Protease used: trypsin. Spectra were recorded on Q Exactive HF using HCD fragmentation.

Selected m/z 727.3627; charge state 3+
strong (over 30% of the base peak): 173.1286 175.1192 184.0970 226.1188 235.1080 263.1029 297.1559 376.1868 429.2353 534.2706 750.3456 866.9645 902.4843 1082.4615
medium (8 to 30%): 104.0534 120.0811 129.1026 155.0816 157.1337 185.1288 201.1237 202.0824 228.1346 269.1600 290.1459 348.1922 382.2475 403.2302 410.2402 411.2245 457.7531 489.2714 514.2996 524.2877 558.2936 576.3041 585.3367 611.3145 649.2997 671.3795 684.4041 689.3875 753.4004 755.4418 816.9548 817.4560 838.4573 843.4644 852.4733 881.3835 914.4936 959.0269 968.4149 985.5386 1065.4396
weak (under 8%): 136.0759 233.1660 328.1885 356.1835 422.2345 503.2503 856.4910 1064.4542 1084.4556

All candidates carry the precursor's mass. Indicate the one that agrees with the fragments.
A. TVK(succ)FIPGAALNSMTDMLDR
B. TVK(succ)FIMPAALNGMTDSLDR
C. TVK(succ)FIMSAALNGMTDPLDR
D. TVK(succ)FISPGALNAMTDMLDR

Answer: A

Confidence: very high
Matched peaks: y1 at 175.1192, y2 at 290.1459, y3 at 403.2302, y4 at 534.2706, y5 at 649.2997, y6 at 750.3456, y7 at 881.3835, y8 at 968.4149, y9 at 1082.4615, b2 at 201.1237, b3 at 429.2353, b4 at 576.3041, b5 at 689.3875, b7 at 843.4644, b7 2+ at 422.2345, b8 at 914.4936, b8 2+ at 457.7531, b9 at 985.5386, y9-H2O at 1064.4542, y9-NH3 at 1065.4396, b3-H2O at 411.2245, b4-H2O at 558.2936, b5-H2O at 671.3795, a2 at 173.1286, int. PG at 155.0816, int. AL-CO at 157.1337, int. AL at 185.1288, int. NS at 202.0824, int. PGA at 226.1188, int. LN at 228.1346, int. PGAA at 297.1559, int. VK(succ) at 328.1885, int. K(succ)F-CO at 348.1922, int. K(succ)F at 376.1868, int. PGAAL at 410.2402, int. K(succ)FI at 489.2714, M immonium at 104.0534, F immonium at 120.0811